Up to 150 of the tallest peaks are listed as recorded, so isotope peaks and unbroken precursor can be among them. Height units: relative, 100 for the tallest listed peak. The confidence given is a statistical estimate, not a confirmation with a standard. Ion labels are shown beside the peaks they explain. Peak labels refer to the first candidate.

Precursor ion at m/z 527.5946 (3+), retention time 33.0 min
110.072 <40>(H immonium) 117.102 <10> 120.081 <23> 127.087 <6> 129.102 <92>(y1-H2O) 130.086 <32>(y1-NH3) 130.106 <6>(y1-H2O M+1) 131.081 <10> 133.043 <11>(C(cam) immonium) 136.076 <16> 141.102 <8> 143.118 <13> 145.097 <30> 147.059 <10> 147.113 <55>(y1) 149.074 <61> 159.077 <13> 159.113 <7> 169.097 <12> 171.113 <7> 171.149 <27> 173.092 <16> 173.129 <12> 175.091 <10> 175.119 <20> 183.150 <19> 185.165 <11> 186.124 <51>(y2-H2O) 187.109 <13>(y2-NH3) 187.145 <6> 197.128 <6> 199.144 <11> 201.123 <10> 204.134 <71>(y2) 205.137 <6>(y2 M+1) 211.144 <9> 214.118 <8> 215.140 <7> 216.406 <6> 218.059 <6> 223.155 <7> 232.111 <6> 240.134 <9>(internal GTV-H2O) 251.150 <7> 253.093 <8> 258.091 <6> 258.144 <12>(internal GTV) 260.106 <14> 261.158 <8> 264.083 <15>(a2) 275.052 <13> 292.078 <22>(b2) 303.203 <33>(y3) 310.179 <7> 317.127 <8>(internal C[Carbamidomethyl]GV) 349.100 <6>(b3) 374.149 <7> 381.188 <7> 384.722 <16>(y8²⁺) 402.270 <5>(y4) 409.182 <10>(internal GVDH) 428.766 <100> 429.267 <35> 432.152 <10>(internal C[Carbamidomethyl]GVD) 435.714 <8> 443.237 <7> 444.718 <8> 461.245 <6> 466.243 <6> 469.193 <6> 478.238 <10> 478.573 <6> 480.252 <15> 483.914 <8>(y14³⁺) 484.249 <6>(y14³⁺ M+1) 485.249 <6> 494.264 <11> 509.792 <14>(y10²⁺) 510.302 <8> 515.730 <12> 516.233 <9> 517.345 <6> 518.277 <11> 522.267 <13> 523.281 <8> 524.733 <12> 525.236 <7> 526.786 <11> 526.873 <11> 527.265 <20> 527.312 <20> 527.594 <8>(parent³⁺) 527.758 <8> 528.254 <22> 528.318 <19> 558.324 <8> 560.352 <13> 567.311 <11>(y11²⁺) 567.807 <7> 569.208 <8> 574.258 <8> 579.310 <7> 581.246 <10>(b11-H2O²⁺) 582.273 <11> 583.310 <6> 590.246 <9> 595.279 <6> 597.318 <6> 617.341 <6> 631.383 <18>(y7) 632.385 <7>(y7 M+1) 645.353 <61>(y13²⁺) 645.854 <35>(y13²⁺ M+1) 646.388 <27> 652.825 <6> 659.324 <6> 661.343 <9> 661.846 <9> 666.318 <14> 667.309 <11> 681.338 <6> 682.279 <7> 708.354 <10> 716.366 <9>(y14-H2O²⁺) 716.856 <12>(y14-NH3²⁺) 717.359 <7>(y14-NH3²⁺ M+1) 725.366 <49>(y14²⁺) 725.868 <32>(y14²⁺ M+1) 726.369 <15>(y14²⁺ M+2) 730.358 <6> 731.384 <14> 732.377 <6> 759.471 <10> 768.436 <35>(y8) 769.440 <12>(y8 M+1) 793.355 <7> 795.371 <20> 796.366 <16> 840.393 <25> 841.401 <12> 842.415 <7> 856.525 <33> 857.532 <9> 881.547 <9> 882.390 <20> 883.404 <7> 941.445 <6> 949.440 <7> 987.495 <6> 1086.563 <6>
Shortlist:
1. MC[Carbamidomethyl]GVDHIHAGTVVGK (firm, 99%)
Chemical formula: C66H109N21O20S2
Calculated monoisotopic mass: 1579.7599 Da
Precursor error: +1.3 ppm
Cleavages seen: 11 of 14
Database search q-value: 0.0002
Protein's organism: Ectocarpus siliculosus
Measured neutral mass: 1579.762 Da
Likely interfering peptide: VC[Carbamidomethyl]NVLM[Oxidation]M[Oxidation]R (2+, m/z 527.75): y1 = 175.119 | b2 = 260.106 | b3 = 374.149 | y3 = 469.193 | y4 = 582.273 | y5 = 681.338

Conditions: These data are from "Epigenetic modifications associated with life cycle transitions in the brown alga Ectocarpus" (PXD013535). The sample was prepared from Ectocarpus siliculosus. Recorded for this sample: strain: Ec32; material: histones from isolated nuclei; extract: acid-extracted histones, SDS-PAGE gel band, protease digest. Cleavage enzyme: trypsin. How were the spectra acquired? On Q Exactive HF-X, using HCD.